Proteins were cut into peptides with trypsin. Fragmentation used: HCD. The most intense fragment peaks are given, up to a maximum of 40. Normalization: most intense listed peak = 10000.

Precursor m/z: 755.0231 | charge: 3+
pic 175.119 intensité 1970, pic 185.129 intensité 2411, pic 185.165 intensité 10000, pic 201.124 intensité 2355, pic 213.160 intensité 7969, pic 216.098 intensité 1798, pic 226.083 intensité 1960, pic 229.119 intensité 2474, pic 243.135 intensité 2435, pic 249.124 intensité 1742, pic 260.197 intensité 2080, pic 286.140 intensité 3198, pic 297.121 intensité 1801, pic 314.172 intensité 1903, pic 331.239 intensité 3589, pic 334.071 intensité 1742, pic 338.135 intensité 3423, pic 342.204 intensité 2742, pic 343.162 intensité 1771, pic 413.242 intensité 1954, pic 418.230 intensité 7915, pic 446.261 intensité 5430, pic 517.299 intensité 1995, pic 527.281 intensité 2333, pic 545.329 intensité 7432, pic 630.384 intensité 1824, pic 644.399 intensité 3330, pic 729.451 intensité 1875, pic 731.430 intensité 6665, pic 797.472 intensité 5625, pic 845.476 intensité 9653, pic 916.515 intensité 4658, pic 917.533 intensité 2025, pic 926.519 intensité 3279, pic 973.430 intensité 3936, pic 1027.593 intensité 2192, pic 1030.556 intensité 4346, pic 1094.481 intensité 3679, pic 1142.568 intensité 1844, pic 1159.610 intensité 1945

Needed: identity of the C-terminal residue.
K (lysine).

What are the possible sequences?
VLEAGGLDCDMENANSVVDALK (very strong, 99%)

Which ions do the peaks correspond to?
260.197: y2+, 331.239: y3+, 446.261: y4+, 545.329: y5+, 644.399: y6+, 731.430: y7+, 845.476: y8+, 916.515: y9+, 1030.556: y10+, 1159.610: y11+, 213.160: b2+, 342.204: b3+, 413.242: b4+, 527.281: b6+, 973.430: b10+, 1142.568: y11-NH3+, 185.165: a2+, 185.129: internal AL, 201.124: internal LD-CO, 229.119: internal LD, 243.135: internal LE, 286.140: internal GLD, 314.172: internal LEA, 334.071: internal DCD, 343.162: internal GGLD

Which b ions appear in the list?
b2, b3, b4, b6 and b10.

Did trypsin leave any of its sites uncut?
None.

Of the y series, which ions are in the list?
y2, y3, y4, y5, y6, y7, y8, y9, y10 and y11.